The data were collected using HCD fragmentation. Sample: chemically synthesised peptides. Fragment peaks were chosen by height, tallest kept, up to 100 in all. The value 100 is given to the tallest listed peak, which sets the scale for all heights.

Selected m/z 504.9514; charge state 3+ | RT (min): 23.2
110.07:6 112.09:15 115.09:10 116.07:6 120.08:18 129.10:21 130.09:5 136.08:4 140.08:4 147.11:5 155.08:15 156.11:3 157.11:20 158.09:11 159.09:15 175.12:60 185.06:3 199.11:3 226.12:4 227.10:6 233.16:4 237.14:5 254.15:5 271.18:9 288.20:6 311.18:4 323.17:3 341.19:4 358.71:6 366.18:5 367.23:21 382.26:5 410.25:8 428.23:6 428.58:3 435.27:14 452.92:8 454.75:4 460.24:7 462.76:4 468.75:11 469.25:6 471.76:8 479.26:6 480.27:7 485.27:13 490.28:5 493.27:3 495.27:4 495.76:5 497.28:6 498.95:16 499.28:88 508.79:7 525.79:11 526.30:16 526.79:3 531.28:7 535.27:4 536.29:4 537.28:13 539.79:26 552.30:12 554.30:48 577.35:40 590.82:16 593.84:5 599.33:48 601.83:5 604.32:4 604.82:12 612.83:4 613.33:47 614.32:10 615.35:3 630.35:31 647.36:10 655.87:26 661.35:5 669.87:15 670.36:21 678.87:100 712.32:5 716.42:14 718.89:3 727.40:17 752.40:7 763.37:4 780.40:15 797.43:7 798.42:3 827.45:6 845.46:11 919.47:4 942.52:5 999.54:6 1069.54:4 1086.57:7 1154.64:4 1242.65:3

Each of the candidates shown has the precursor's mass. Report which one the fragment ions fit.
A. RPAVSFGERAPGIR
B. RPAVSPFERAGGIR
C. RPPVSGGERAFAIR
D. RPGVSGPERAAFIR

The peptide is RPGVSGPERAAFIR (D). b and y ions matched: 7 for A, 6 for B, 10 for C and 19 for D.

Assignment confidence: 99%
Fragment ions: y1 = 175.12 | y2 = 288.20 | y3 = 435.27 | y5 = 577.35 | y6^2 = 367.23 | y9^2 = 508.79 | y10^2 = 552.30 | y11^2 = 601.83 | y12^2 = 630.35 | y13^2 = 678.87 | y13^3 = 452.92 | b3 = 311.18 | b4 = 410.25 | b5 = 497.28 | b6 = 554.30 | b8 = 780.40 | b9^2 = 468.75 | b11^2 = 539.79 | b12^2 = 613.33 | b13^2 = 669.87 | y1-18 = 157.11 | y1-17 = 158.09 | y2-17 = 271.18 | y6-17 = 716.42 | y6-17^2 = 358.71 | y7-17 = 845.46 | y8-17 = 942.52 | y8-17^2 = 471.76 | y9-17 = 999.54 | y10-17 = 1086.57 | y12-17 = 1242.65 | y13-17^2 = 670.36 | b2-17 = 237.14 | b6-18 = 536.29 | b6-17 = 537.28 | b8-17 = 763.37 | b9-17 = 919.47 | b9-17^2 = 460.24 | b10-18^2 = 495.27 | b10-17^2 = 495.76 | b11-17^2 = 531.28 | b12-18^2 = 604.32 | b12-17^2 = 604.82 | b13-17^2 = 661.35 | a4 = 382.26 | a8 = 752.40 | p-18^3 = 498.95 | p-17^3 = 499.28 | int(PG) = 155.08 | int(PE-28) = 199.11 | int(PE) = 227.10 | int(PGV) = 254.15 | int(ERAA) = 428.23 | imm. R-17 = 112.09 | imm. F = 120.08